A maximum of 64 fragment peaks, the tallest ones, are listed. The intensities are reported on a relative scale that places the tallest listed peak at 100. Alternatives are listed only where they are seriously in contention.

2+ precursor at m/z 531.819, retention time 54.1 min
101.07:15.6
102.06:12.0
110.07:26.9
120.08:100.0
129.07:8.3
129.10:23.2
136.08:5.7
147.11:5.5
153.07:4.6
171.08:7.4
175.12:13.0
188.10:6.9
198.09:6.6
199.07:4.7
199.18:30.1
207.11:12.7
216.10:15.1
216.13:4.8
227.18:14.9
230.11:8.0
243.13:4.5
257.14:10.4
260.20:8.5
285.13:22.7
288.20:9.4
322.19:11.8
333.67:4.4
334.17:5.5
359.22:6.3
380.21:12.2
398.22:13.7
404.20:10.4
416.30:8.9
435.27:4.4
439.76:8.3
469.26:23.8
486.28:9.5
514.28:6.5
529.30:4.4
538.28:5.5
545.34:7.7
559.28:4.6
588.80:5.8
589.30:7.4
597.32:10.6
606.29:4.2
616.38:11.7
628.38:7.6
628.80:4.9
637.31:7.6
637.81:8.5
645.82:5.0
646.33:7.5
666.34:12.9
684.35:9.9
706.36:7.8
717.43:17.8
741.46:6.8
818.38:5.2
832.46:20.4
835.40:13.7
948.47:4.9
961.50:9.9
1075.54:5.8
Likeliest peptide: ALHIVGPDLK
How sure: 90%
Runners-up: none close
PTMs: none | Chemical formula: C49H83N13O13 | Calculated mass: 1061.6233 Da | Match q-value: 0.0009 | Observed mass: 1061.623 Da | Residues the ladder does not order: A1-L2, G6-D8
Peak labels:
ion	m/z
Imm-H	110.07
y1-H2O	129.10
y1	147.11
y2	260.20
b3	322.19
b4	435.27
y8 2+	439.76
y5	529.30
y6	628.38
y7	741.46

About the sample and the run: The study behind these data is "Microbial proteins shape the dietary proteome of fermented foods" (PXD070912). Recorded for this sample: material: tempeh; extract: SDS lysate, S-Trap tryptic peptides. Protease for the digest: trypsin. The fragmentation method was HCD, and the measurements were made on Orbitrap Exploris 480.